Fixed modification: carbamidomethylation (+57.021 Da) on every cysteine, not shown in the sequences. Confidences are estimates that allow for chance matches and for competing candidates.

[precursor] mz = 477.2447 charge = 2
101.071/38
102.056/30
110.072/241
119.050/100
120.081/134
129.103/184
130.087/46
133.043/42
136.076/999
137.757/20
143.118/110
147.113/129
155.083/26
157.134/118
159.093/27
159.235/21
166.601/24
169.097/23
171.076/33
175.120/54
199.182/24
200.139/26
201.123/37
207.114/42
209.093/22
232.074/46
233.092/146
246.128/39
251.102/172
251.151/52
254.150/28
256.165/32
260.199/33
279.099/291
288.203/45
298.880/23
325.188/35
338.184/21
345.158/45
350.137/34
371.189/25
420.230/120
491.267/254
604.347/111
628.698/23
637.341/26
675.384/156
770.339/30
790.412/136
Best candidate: YDAIACLK
ID confidence: 0.99
Lower-ranked matches: none close
Molecular formula: C42H68N10O13S | Monoisotopic mass: 952.4688 Da | Mass error: +6.3 ppm | Cleavages seen: 7 of 7 | Protein's organism: Homo sapiens | Precursor neutral mass: 952.475 Da
Fragment annotation: 129.103 (y1-H2O) | 130.087 (y1-NH3) | 133.043 (Imm-C(cam)) | 136.076 (Imm-Y) | 147.113 (y1) | 232.074 (internal-AC) | 251.102 (a2) | 256.165 (internal-AIA) | 260.199 (y2) | 279.099 (b2) | 345.158 (internal-IAC) | 350.137 (b3) | 420.230 (y3) | 491.267 (y4) | 604.347 (y5) | 675.384 (y6) | 790.412 (y7)

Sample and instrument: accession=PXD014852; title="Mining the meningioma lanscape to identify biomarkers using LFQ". Sampled organism(s): Homo sapiens. Recorded for this sample: material: brain tumor tissue; clinical group: meningioma. Protein cleavage by trypsin. Peptides were fragmented with HCD and the spectra were recorded on Q Exactive.